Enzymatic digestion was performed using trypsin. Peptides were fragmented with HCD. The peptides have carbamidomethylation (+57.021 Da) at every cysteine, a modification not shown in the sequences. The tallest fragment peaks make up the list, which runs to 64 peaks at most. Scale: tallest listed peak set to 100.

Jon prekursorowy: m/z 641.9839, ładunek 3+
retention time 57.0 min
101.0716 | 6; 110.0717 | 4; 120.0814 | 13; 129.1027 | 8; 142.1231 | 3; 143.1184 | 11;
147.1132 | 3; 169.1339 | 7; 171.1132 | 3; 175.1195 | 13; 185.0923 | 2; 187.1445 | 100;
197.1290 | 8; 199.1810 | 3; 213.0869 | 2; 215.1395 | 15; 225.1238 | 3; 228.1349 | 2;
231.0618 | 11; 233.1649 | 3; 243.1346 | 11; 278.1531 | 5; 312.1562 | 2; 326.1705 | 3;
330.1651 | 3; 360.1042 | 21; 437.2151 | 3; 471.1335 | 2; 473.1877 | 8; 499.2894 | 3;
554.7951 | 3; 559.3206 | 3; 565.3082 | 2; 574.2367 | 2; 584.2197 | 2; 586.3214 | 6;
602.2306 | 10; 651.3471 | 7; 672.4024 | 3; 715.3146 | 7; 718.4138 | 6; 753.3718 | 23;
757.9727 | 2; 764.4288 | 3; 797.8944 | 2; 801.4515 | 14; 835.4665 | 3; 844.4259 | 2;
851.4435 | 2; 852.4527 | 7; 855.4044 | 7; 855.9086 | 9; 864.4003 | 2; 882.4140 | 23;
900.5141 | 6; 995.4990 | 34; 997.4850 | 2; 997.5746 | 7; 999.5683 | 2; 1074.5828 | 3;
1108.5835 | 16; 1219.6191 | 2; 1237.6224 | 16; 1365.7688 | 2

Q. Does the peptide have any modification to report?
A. Yes, this peptide has deamidation on N3.

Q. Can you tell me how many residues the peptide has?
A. The peptide has 16 residues.

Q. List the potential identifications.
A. TLN[Deamidated]DELEIIEGMKFDR 0.99

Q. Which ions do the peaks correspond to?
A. imm. F 120.08, y1 175.12, a2 187.14, b2-H2O 197.13, b2 215.14, internal EL-H2O 225.12, internal N[Deamidated]D 231.06, internal EL 243.13, b3-H2O 312.16, b3 330.17, internal N[Deamidated]DE 360.10, y3 437.22, internal LN[Deamidated]DE 473.19, y9^2 554.80, y4 565.31, b5 574.24, y6 753.37, y13^2 797.89, y14^2 855.40, y14^2 iso1 855.91, y7-H2O 864.40, y7 882.41, y8 995.50, y9 1108.58, y10-H2O 1219.62, y10 1237.62